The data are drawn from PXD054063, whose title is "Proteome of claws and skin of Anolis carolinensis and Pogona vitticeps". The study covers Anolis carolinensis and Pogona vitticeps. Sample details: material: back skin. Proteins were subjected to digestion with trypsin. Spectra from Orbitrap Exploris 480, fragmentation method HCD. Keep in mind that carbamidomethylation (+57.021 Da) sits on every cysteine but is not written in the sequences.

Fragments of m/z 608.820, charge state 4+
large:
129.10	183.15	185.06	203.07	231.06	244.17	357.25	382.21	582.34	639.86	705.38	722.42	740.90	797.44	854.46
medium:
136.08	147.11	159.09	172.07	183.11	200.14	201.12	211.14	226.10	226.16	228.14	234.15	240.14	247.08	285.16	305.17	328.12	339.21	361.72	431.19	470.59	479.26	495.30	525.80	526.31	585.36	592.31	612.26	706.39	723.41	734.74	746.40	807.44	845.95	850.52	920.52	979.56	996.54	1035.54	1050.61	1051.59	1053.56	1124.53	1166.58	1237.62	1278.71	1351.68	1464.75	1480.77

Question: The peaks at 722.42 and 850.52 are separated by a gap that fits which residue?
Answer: Gap of 128.10 observed, consistent with residue mass 128.09 for lysine (K).

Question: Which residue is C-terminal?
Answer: K, that is, lysine.

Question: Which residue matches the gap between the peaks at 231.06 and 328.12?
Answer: Difference 97.06, in line with proline (P) (residue mass 97.05).

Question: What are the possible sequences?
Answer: DDPLGNINLAMDIAEKHLDIPK
Reliability: 0.99

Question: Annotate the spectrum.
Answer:
y1 147.11
y2 244.17
y3 357.25
y5 585.36
y6 722.42
y6++ 361.72
y7 850.52
y8 979.56
y9 1050.61
y9++ 525.80
y10++ 582.34
y11 1278.71
y11++ 639.86
y12++ 705.38
y12+++ 470.59
y13++ 740.90
y14++ 797.44
y15++ 854.46
y18++ 996.54
y20+++ 734.74
b2 231.06
b3 328.12
b6 612.26
y1-H2O 129.10
y2-H2O 226.16
y15-NH3++ 845.95
a2 203.07
internal GN 172.07
internal PL-CO 183.15
internal NI-CO 200.14
internal PL 211.14
internal NI 228.14
internal MD 247.08
internal LGN 285.16
internal PLGN 382.21
internal LAMD 431.19
internal HLDI 479.26
internal PLGNI 495.30

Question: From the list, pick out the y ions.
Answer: y1, y2, y3, y5, y6, y7, y8, y9, y10, y11, y12, y13, y14, y15, y18 and y20.

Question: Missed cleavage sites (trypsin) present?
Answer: Cleavage was missed after K16, for a total of 1.

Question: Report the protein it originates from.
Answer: Alpha-actinin-2 isoform X1 (ACTN2, A0A6J0T6C4, Pogona vitticeps), residues 207 to 228.